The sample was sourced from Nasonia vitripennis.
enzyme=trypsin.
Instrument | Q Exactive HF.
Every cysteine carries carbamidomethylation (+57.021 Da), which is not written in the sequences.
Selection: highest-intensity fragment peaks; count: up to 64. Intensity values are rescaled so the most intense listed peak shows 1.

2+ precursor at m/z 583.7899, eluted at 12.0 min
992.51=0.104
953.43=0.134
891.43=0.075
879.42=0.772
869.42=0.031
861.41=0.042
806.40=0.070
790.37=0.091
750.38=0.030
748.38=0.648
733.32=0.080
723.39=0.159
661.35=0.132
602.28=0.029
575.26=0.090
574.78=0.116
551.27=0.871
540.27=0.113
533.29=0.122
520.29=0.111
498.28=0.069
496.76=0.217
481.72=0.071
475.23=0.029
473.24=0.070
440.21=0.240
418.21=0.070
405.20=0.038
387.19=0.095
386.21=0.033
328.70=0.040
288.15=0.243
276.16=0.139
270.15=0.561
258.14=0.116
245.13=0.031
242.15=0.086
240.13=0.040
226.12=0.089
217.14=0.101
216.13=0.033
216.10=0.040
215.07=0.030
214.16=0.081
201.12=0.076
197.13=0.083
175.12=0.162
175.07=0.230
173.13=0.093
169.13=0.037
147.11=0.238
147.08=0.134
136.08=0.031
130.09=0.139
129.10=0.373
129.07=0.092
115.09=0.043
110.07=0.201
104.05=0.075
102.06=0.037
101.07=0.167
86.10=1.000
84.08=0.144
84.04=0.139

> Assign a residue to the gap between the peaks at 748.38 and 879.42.
The residue mass of methionine (M) is 131.04, which matches the gap of 131.04.

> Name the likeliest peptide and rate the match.
- SSIMSQKEEK [0.99]

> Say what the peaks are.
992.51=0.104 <y_8>
953.43=0.134 <unknown>
891.43=0.075 <b_8>
879.42=0.772 <y_7>
869.42=0.031 <unknown>
861.41=0.042 <y_7-H2O>
806.40=0.070 <unknown>
790.37=0.091 <unknown>
750.38=0.030 <unknown>
748.38=0.648 <y_6>
733.32=0.080 <unknown>
723.39=0.159 <unknown>
661.35=0.132 <y_5>
602.28=0.029 <unknown>
575.26=0.090 <unknown>
574.78=0.116 <unknown>
551.27=0.871 <unknown>
540.27=0.113 <y_9++>
533.29=0.122 <y_4>
520.29=0.111 <unknown>
498.28=0.069 <unknown>
496.76=0.217 <y_8++>
481.72=0.071 <unknown>
475.23=0.029 <internal-MSQK>
473.24=0.070 <internal-SQKE>
440.21=0.240 <y_7++>
418.21=0.070 <unknown>
405.20=0.038 <y_3>
387.19=0.095 <y_3-H2O>
386.21=0.033 <unknown>
328.70=0.040 <unknown>
288.15=0.243 <b_3>
276.16=0.139 <y_2>
270.15=0.561 <b_3-H2O>
258.14=0.116 <y_2-H2O>
245.13=0.031 <internal-IM>
242.15=0.086 <unknown>
240.13=0.040 <unknown>
226.12=0.089 <unknown>
217.14=0.101 <internal-IM-CO>
216.13=0.033 <unknown>
216.10=0.040 <internal-SQ>
215.07=0.030 <unknown>
214.16=0.081 <unknown>
201.12=0.076 <internal-SI>
197.13=0.083 <unknown>
175.12=0.162 <unknown>
175.07=0.230 <b_2>
173.13=0.093 <internal-SI-CO>
169.13=0.037 <unknown>
147.11=0.238 <y_1>
147.08=0.134 <a_2>
136.08=0.031 <unknown>
130.09=0.139 <y_1-NH3>
129.10=0.373 <y_1-H2O>
129.07=0.092 <unknown>
115.09=0.043 <unknown>
110.07=0.201 <unknown>
104.05=0.075 <imm(M)>
102.06=0.037 <imm(E)>
101.07=0.167 <imm(Q)>
86.10=1.000 <imm(L/I)>
84.08=0.144 <imm(K-NH3)>
84.04=0.139 <imm(E-H2O)>

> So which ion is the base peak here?
The peak at m/z 86.10 is the ion imm(L/I), which here means the immonium ion of leucine or isoleucine.